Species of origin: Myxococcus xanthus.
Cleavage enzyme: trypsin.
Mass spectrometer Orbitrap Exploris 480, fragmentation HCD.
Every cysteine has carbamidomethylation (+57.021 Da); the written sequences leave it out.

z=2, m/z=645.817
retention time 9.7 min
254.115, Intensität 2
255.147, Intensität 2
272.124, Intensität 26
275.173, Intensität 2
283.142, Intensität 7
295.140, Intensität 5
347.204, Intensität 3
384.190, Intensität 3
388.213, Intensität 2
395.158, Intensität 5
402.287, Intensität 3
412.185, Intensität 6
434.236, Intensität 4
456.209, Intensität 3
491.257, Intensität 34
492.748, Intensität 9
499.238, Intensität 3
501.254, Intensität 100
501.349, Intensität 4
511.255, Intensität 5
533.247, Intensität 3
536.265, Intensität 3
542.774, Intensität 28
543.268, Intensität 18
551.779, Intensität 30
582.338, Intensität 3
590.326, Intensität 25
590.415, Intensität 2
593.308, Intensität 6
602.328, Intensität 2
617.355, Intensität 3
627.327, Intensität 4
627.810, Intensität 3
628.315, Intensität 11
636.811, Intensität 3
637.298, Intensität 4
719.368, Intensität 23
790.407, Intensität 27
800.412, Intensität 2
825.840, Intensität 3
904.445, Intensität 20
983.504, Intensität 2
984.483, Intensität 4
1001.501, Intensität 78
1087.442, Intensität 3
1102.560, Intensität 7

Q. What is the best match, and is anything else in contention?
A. STTPNAEVGSATR (99%)

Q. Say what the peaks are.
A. 272.124 b3-H2O+, 283.142 int. PNA, 347.204 y3+, 384.190 int. TPNA, 412.185 int. PNAE, 434.236 y4+, 491.257 y5+, 501.254 y10++, 542.774 y11-H2O++, 543.268 y11-NH3++, 551.779 y11++, 590.326 y6+, 636.811 parent-H2O++, 637.298 parent-NH3++, 719.368 y7+, 790.407 y8+, 904.445 y9+, 984.483 y10-NH3+, 1001.501 y10+